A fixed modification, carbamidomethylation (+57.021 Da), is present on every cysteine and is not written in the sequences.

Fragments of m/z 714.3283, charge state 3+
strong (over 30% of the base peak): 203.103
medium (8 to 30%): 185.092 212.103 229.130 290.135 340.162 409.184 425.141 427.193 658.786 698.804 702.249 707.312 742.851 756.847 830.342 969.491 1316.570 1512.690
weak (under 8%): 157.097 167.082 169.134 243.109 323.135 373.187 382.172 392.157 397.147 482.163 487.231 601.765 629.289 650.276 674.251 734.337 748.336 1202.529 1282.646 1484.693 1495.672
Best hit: DDGHGGYKPFQNPVPNQSPS
Estimated confidence: 99%
Mods: none | Formula: C93H133N27O32 | Monoisotopic mass: 2139.9610 Da | Share of listed intensity explained: 83% | Protein: Interleukin-4 receptor subunit alpha (Il4r, P16382)
Fragment annotation: y2-18 at 185.092, y2 at 203.103, internal NP at 212.103, internal QN at 243.109, y3 at 290.135, internal QNP at 340.162, internal PFQ at 373.187, a4 at 397.147, b4 at 425.141, internal PNQS at 427.193, b5 at 482.163, internal PFQN at 487.231, b11^2+ at 601.765, y6 at 629.289, b12-17^2+ at 650.276, b12^2+ at 658.786, a7 at 674.251, b13-17^2+ at 698.804, b7 at 702.249, b13^2+ at 707.312, b14-17^2+ at 748.336, b14^2+ at 756.847, b8 at 830.342, b11 at 1202.529, b12 at 1316.570, a14 at 1484.693, b14-17 at 1495.672, b14 at 1512.690

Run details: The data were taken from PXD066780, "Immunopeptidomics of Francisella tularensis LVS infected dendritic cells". Enzyme: none (no digestion step). Instrument of acquisition: Q Exactive.